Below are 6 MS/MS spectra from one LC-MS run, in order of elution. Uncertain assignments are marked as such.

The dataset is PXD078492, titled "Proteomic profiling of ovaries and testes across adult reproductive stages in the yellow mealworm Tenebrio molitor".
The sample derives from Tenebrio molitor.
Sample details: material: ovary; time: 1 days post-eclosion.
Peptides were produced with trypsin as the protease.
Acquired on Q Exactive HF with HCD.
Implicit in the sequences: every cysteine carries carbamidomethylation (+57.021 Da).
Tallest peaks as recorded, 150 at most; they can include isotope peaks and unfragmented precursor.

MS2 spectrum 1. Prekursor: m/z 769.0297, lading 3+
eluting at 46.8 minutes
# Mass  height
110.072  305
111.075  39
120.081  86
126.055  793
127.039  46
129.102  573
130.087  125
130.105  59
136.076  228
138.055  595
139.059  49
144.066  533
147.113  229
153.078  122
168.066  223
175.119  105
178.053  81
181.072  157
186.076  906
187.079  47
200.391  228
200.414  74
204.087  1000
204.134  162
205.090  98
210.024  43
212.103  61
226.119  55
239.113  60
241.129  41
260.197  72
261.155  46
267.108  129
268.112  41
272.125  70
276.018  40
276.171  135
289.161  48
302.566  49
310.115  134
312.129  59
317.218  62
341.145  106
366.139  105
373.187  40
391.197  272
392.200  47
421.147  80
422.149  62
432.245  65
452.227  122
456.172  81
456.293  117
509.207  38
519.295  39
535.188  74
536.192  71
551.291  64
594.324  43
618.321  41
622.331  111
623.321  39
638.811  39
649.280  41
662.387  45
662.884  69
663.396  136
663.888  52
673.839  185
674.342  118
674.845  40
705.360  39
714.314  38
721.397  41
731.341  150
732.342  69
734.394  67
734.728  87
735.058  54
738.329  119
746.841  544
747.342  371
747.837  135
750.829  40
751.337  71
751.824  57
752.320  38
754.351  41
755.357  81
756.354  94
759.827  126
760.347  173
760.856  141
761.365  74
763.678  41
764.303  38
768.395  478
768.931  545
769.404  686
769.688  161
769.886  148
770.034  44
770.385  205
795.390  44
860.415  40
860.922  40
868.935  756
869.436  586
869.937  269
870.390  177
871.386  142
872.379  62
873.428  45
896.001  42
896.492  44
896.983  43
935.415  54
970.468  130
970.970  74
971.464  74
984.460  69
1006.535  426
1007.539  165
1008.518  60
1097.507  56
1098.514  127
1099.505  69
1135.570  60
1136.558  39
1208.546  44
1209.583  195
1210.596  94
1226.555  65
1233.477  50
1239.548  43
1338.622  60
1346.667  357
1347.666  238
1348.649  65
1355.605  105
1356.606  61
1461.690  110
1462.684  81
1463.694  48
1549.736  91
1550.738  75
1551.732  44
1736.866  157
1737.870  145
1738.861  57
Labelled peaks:
m/z 175.119: y1 +R
m/z 289.161: y2 +N
m/z 452.227: y3 +Y
m/z 551.291: y4 +V
m/z 622.331: y5 +A
m/z 721.397: y6 +V
m/z 1006.535: y9 +PST
m/z 1135.570: y10 +E
m/z 1346.667: y12 +PN
m/z 673.839: y12(2+)
m/z 1461.690: y13 +D
m/z 795.390: y14(2+) +K
m/z 276.171: b2 +FK
m/z 391.197: b3 +D
m/z 731.341: b6 +PNE
m/z 373.187: b3-H2O
m/z 1097.507: b10-H2O
m/z 1098.514: b10-NH3
m/z 138.055: HexNAc fragment oxonium
m/z 144.066: HexNAc fragment oxonium
m/z 168.066: HexNAc-2H2O oxonium
m/z 186.076: HexNAc-H2O oxonium
m/z 204.087: HexNAc oxonium
m/z 366.139: HexHexNAc oxonium
m/z 868.935: Y0(2+)
m/z 970.468: Y1(2+)
m/z 1736.866: Y0
m/z 212.103: internal PN
m/z 341.145: internal PNE
m/z 456.172: internal DPNE
m/z 120.081: immonium F
m/z 136.076: immonium Y
m/z 139.059: HexNAc fragment oxonium 13C
m/z 187.079: HexNAc-H2O oxonium 13C
m/z 205.090: HexNAc oxonium 13C
m/z 392.200: b3 13C
m/z 674.342: y12(2+) 13C
m/z 674.845: y12(2+) 13C2
m/z 732.342: b6 13C
m/z 869.436: Y0(2+) 13C
m/z 869.937: Y0(2+) 13C2
m/z 970.970: Y1(2+) 13C
m/z 971.464: Y1(2+) 13C2
m/z 1007.539: y9 13C
m/z 1347.666: y12 13C
m/z 1462.684: y13 13C
m/z 1463.694: y13 13C2
m/z 1737.870: Y0 13C
m/z 1738.861: Y0 13C2
What it could be:
1. FKDPNEPSTVAVYNR with O-linked sugar of composition HexNAc2Hex1 (+568.212 Da) (unlocalised) - 0.90
Neutral mass: 2304.067 Da

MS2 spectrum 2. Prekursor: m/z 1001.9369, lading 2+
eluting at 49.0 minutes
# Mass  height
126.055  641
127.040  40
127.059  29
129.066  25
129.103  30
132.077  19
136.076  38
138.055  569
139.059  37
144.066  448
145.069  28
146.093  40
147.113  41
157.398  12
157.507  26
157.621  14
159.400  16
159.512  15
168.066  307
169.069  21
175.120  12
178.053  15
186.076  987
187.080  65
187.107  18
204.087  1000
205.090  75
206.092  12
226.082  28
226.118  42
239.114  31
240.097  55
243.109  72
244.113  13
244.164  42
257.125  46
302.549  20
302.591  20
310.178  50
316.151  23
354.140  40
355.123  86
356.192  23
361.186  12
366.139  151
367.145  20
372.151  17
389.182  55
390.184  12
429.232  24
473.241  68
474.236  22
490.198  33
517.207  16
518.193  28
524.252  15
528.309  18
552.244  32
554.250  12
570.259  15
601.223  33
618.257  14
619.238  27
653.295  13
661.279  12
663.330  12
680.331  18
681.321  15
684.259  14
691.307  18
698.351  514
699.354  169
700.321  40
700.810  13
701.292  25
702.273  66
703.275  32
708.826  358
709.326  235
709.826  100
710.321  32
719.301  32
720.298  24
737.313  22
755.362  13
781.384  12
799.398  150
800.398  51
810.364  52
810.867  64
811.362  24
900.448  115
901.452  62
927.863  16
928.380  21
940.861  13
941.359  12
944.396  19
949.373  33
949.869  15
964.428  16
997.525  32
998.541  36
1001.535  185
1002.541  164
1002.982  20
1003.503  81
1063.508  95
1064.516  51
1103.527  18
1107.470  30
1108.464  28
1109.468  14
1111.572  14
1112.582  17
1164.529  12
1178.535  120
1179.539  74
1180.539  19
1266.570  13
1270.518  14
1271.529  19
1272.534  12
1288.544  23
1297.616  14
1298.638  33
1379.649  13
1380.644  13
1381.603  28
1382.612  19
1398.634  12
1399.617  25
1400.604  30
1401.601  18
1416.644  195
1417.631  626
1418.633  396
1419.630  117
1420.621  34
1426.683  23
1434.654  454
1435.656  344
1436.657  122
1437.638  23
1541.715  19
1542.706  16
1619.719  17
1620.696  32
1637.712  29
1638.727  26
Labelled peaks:
m/z 147.113: y1 +K
m/z 310.178: y2 +Y
m/z 473.241: y3 +Y
m/z 698.351: y5 +PQ
m/z 799.398: y6 +T
m/z 900.448: y7 +T
m/z 1063.508: y8 +Y
m/z 1178.535: y9 +D
m/z 257.125: b2 +QQ
m/z 372.151: b3 +D
m/z 737.313: b6 +YTT
m/z 1288.544: b10
m/z 129.103: y1-H2O
m/z 681.321: y5-NH3
m/z 239.114: b2-H2O
m/z 240.097: b2-NH3
m/z 354.140: b3-H2O
m/z 355.123: b3-NH3
m/z 517.207: b4-H2O
m/z 518.193: b4-NH3
m/z 618.257: b5-H2O
m/z 619.238: b5-NH3
m/z 719.301: b6-H2O
m/z 1107.470: b9-H2O
m/z 1271.529: b10-NH3
m/z 138.055: HexNAc fragment oxonium
m/z 144.066: HexNAc fragment oxonium
m/z 168.066: HexNAc-2H2O oxonium
m/z 186.076: HexNAc-H2O oxonium
m/z 204.087: HexNAc oxonium
m/z 366.139: HexHexNAc oxonium
m/z 1434.654: Y0
m/z 226.118: internal PQ
m/z 389.182: internal PQY
m/z 552.244: internal PQYY
m/z 136.076: immonium Y
m/z 139.059: HexNAc fragment oxonium 13C
m/z 145.069: HexNAc fragment oxonium 13C
m/z 169.069: HexNAc-2H2O oxonium 13C
m/z 187.080: HexNAc-H2O oxonium 13C
m/z 205.090: HexNAc oxonium 13C
m/z 206.092: HexNAc oxonium 13C2
m/z 367.145: HexHexNAc oxonium 13C
m/z 390.184: internal PQY 13C
m/z 699.354: y5 13C
m/z 720.298: b6-H2O 13C
m/z 800.398: y6 13C
m/z 901.452: y7 13C
m/z 1064.516: y8 13C
m/z 1179.539: y9 13C
m/z 1180.539: y9 13C2
m/z 1272.534: b10-NH3 13C
m/z 1435.656: Y0 13C
m/z 1436.657: Y0 13C2
What it could be:
1. QQDYTTPQYYK, carrying O-linked sugar of composition HexNAc2Hex1 (+568.212 Da) at an undetermined site - 0.90
Neutral mass: 2001.859 Da

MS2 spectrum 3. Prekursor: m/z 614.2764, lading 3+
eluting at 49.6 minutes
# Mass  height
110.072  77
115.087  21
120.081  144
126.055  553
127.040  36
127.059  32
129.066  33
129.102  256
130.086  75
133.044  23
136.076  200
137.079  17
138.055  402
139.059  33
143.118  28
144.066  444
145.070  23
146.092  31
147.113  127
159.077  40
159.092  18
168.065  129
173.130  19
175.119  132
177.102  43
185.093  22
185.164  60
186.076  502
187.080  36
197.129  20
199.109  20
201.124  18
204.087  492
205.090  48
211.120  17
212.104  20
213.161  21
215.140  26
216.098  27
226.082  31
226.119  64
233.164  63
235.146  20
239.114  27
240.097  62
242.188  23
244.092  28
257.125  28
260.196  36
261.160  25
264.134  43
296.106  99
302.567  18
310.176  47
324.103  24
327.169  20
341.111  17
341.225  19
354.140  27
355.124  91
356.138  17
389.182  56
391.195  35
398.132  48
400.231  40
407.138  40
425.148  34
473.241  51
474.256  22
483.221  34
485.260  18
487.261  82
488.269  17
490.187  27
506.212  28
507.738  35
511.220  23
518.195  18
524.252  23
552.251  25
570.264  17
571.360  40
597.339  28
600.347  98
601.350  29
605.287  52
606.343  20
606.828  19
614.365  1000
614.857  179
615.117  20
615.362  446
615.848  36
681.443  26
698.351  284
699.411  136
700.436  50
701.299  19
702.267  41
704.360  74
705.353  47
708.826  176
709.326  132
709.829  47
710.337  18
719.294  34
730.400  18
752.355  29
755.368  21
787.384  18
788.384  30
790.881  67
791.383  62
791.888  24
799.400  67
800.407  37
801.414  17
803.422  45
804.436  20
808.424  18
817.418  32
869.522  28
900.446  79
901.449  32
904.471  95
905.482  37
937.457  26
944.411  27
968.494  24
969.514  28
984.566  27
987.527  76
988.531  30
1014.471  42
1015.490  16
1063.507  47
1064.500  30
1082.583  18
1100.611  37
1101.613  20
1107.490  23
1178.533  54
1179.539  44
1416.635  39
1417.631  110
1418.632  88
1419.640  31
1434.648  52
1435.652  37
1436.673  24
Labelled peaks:
m/z 147.113: y1 +K
m/z 310.176: y2 +Y
m/z 473.241: y3 +Y
m/z 698.351: y5 +PQ
m/z 799.400: y6 +T
m/z 900.446: y7 +T
m/z 1063.507: y8 +Y
m/z 1178.533: y9 +D
m/z 257.125: b2 +QQ
m/z 129.102: y1-H2O
m/z 130.086: y1-NH3
m/z 391.195: y6-H2O(2+)
m/z 239.114: b2-H2O
m/z 240.097: b2-NH3
m/z 354.140: b3-H2O
m/z 355.124: b3-NH3
m/z 719.294: b6-H2O
m/z 944.411: b8-H2O
m/z 138.055: HexNAc fragment oxonium
m/z 144.066: HexNAc fragment oxonium
m/z 168.065: HexNAc-2H2O oxonium
m/z 186.076: HexNAc-H2O oxonium
m/z 204.087: HexNAc oxonium
m/z 1434.648: Y0
m/z 199.109: internal TP
m/z 216.098: internal QD-CO
m/z 226.119: internal PQ
m/z 244.092: internal QD
m/z 327.169: internal TPQ
m/z 389.182: internal PQY
m/z 136.076: immonium Y
m/z 137.079: immonium Y 13C
m/z 139.059: HexNAc fragment oxonium 13C
m/z 145.070: HexNAc fragment oxonium 13C
m/z 187.080: HexNAc-H2O oxonium 13C
m/z 205.090: HexNAc oxonium 13C
m/z 800.407: y6 13C
m/z 801.414: y6 13C2
m/z 901.449: y7 13C
m/z 1179.539: y9 13C
m/z 1435.652: Y0 13C
What it could be:
1. QQDYTTPQYYK + O-linked sugar of composition HexNAc2 (+406.159 Da) (site open) - 0.90
Neutral mass: 1839.807 Da

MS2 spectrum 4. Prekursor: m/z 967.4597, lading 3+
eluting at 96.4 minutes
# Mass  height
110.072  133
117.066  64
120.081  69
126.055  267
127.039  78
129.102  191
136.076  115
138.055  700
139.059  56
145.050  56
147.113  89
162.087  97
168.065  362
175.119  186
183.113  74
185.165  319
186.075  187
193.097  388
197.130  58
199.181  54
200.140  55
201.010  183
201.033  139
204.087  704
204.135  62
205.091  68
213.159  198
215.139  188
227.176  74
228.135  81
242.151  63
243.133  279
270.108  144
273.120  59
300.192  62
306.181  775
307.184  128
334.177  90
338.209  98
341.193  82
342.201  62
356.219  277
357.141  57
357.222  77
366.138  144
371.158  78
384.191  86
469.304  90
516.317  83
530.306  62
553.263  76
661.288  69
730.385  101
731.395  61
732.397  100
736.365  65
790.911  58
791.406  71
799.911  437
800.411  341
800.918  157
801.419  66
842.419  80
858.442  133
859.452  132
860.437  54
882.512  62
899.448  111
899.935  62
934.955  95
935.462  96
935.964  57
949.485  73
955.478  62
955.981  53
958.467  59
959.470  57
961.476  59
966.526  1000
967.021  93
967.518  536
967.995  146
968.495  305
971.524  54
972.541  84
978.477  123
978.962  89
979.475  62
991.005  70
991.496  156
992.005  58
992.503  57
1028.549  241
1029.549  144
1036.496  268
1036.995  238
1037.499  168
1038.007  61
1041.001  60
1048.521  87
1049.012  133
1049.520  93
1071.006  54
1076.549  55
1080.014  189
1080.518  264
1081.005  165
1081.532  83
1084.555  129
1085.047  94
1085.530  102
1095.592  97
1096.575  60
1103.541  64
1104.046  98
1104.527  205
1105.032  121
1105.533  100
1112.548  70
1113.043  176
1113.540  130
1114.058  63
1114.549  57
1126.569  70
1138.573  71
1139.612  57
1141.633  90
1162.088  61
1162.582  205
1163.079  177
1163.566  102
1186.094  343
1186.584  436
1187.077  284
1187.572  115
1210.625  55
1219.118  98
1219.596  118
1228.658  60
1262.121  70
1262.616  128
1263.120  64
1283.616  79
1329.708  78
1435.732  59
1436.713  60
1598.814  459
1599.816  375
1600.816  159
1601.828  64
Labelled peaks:
m/z 175.119: y1 +R
m/z 516.317: y4 +VIE
m/z 732.397: y6 +TD
m/z 934.955: y16(2+)
m/z 978.477: y17(2+) +S
m/z 213.159: b2 +VI
m/z 300.192: b3 +S
m/z 1436.713: b13
m/z 991.496: y8-H2O
m/z 791.406: y13-H2O(2+)
m/z 185.165: a2
m/z 138.055: HexNAc fragment oxonium
m/z 168.065: HexNAc-2H2O oxonium
m/z 186.075: HexNAc-H2O oxonium
m/z 204.087: HexNAc oxonium
m/z 366.138: HexHexNAc oxonium
m/z 1084.555: Y0(2+)
m/z 1186.094: Y1(2+)
m/z 270.108: internal PGD
m/z 342.201: internal VIE
m/z 357.141: internal SPGD
m/z 661.288: internal PGDYLD
m/z 136.076: immonium Y
m/z 139.059: HexNAc fragment oxonium 13C
m/z 205.091: HexNAc oxonium 13C
m/z 935.462: y16(2+) 13C
m/z 935.964: y16(2+) 13C2
m/z 992.503: y8-H2O 13C
m/z 1085.047: Y0(2+) 13C
What it could be:
1. VISPGDYLDKAN(HexNAc2Hex2)YTDVIER at M+2 - 0.90
Modifications: an N-glycan of composition HexNAc2Hex2 on N12 | Backbone bonds with an ion: 5 of 18 | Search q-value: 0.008 | Organism: Tenebrio molitor | Neutral mass: 2899.357 Da (M+2 peak) | Residues the ladder does not order: V1-I2, P4-Y13, T14-D15, V16-E18

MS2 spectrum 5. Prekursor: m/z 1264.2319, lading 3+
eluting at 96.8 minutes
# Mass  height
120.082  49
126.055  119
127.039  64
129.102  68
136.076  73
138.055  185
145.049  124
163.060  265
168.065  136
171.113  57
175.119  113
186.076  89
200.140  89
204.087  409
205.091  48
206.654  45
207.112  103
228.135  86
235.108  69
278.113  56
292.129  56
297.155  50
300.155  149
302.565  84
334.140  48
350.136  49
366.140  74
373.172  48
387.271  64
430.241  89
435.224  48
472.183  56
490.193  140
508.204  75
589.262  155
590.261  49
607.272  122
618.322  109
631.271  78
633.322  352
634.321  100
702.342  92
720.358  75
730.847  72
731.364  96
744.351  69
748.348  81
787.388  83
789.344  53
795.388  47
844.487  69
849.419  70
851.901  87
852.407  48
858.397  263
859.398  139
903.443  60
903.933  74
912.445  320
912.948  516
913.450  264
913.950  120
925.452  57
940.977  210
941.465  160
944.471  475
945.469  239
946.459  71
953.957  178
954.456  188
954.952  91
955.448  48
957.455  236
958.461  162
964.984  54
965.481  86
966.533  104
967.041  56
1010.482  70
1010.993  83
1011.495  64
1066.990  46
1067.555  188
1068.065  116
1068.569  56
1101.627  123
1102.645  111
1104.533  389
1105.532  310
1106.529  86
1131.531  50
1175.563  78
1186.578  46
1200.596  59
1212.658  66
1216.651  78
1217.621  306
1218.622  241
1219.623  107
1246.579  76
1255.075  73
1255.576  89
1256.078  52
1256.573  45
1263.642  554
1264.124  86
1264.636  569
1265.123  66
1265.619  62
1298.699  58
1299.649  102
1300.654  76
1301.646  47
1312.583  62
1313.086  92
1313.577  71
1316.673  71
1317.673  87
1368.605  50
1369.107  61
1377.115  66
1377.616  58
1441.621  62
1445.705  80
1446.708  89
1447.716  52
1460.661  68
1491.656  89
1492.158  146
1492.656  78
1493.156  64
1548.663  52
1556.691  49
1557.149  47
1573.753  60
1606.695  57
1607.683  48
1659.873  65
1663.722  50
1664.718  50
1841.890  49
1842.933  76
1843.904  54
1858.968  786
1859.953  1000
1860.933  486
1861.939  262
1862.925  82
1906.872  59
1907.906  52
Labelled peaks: -
What it could be: no confident match
Neutral mass: 3789.674 Da

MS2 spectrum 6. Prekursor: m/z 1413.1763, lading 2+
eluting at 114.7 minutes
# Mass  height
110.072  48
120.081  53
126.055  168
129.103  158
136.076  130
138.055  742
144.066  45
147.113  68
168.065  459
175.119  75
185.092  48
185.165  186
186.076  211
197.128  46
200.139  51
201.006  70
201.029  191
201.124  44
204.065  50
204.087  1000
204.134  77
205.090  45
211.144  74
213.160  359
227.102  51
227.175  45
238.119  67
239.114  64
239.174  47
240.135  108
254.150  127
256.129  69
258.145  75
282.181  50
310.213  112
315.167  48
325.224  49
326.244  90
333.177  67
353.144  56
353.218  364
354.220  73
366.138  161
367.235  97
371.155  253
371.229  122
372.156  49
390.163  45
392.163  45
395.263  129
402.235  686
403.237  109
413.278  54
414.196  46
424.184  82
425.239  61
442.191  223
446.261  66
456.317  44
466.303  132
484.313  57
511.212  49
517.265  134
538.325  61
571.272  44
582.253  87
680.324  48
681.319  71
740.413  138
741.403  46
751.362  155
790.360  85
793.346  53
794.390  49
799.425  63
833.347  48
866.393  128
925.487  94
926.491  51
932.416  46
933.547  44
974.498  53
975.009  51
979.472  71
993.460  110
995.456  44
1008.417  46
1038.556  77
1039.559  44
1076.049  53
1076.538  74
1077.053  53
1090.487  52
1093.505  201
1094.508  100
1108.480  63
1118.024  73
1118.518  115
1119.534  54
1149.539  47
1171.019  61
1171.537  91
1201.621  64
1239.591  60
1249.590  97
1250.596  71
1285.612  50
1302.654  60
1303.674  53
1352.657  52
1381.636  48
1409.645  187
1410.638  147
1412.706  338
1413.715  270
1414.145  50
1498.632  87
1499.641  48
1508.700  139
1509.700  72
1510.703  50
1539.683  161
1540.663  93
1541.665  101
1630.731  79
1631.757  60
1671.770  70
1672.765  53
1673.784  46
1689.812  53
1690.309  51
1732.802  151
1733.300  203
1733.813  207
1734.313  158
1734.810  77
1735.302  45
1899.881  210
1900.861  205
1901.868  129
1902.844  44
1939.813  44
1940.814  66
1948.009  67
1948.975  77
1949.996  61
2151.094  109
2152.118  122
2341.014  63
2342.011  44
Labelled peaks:
m/z 147.113: y1 +K
m/z 204.134: y2 +G
m/z 333.177: y3 +E
m/z 446.261: y4 +L
m/z 211.144: b2 +LP
m/z 310.213: b3 +V
m/z 538.325: b5 +ID
m/z 129.103: y1-H2O
m/z 315.167: y3-H2O
m/z 1508.700: y14-NH3
m/z 138.055: HexNAc fragment oxonium
m/z 168.065: HexNAc-2H2O oxonium
m/z 186.076: HexNAc-H2O oxonium
m/z 204.087: HexNAc oxonium
m/z 366.138: HexHexNAc oxonium
m/z 1076.049: Y1(2+)
m/z 1948.009: Y0
m/z 2151.094: Y1
m/z 425.239: internal PVID
m/z 120.081: immonium F
m/z 205.090: HexNAc oxonium 13C
m/z 1509.700: y14-NH3 13C
m/z 1510.703: y14-NH3 13C2
What it could be:
1. LPVIDFNLGGNNFTLEGK with an N-glycan of about 876 Da, composition not settled, taking the precursor as the M+1 isotope peak - 0.90
Neutral mass: 2824.338 Da